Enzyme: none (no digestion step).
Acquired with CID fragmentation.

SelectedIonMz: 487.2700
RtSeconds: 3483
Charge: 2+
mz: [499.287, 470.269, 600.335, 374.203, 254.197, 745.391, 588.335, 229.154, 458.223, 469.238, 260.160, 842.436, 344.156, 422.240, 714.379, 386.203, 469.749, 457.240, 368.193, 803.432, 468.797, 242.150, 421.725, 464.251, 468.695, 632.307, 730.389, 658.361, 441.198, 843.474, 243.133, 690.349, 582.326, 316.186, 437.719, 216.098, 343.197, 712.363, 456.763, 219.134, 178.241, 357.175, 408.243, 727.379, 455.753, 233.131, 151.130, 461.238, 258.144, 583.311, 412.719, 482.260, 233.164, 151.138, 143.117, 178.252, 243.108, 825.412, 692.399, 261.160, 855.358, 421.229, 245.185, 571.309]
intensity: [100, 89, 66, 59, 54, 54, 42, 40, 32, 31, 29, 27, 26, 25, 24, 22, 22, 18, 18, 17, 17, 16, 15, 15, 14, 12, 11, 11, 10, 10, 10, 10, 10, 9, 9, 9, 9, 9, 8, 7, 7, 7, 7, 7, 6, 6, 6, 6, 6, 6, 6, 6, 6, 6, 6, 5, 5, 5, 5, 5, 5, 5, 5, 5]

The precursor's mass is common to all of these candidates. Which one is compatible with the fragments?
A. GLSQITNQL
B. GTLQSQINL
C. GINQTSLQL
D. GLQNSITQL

A
Count of matched b and y ions: 10 for A, 1 for B, 4 for C and 4 for D.

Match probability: 0.99
Peak assignments:
260.16 → y2
374.20 → y3
588.34 → y5
803.43 → y7
258.14 → b3
386.20 → b4
499.29 → b5
600.34 → b6
714.38 → b7
842.44 → b8
242.15 → y2-H2O
243.13 → y2-NH3
357.18 → y3-NH3
457.24 → y4-H2O
458.22 → y4-NH3
571.31 → y5-NH3
368.19 → b4-H2O
482.26 → b5-NH3
582.33 → b6-H2O
583.31 → b6-NH3
825.41 → b8-NH3
143.12 → a2
216.10 → internal SQ
243.11 → internal NQ
343.20 → internal QIT
344.16 → internal TNQ